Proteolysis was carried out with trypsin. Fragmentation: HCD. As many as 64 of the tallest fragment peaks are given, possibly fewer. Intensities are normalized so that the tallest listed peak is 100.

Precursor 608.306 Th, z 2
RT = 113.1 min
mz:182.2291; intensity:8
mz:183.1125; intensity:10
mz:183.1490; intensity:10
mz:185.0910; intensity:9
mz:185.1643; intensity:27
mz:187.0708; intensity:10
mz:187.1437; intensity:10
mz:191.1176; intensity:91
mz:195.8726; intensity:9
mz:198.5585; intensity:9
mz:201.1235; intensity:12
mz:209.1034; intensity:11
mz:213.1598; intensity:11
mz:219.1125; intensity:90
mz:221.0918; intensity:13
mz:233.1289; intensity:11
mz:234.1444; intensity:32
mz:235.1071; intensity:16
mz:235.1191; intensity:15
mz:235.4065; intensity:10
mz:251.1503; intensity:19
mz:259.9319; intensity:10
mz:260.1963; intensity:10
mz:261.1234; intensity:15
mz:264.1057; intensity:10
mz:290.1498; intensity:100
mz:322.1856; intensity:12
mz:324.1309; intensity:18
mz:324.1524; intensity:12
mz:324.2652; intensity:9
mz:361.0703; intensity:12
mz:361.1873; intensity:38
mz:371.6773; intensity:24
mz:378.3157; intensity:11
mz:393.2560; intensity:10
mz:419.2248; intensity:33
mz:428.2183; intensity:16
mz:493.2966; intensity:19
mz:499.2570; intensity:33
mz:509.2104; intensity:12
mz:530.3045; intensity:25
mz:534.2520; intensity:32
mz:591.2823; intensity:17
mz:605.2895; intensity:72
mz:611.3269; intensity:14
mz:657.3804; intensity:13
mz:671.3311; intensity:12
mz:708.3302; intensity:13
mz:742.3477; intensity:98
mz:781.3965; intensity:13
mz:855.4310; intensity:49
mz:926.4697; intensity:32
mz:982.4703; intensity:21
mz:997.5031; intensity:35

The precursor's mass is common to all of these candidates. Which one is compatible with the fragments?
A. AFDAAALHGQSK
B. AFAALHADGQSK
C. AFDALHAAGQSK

AFAALHADGQSK, listed as B. Number of matched b and y ions: 6 for A, 16 for B and 6 for C.

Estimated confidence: 99%
Explained peaks: 234.1444 -> y2 | 419.2248 -> y4 | 534.2520 -> y5 | 605.2895 -> y6 | 742.3477 -> y7 | 371.6773 -> y7++ | 855.4310 -> y8 | 428.2183 -> y8++ | 926.4697 -> y9 | 997.5031 -> y10 | 499.2570 -> y10++ | 219.1125 -> b2 | 290.1498 -> b3 | 361.1873 -> b4 | 611.3269 -> b6 | 982.4703 -> b10 | 191.1176 -> a2 | 187.0708 -> int AD | 209.1034 -> int HA | 251.1503 -> int LH | 322.1856 -> int ALH | 324.1309 -> int HAD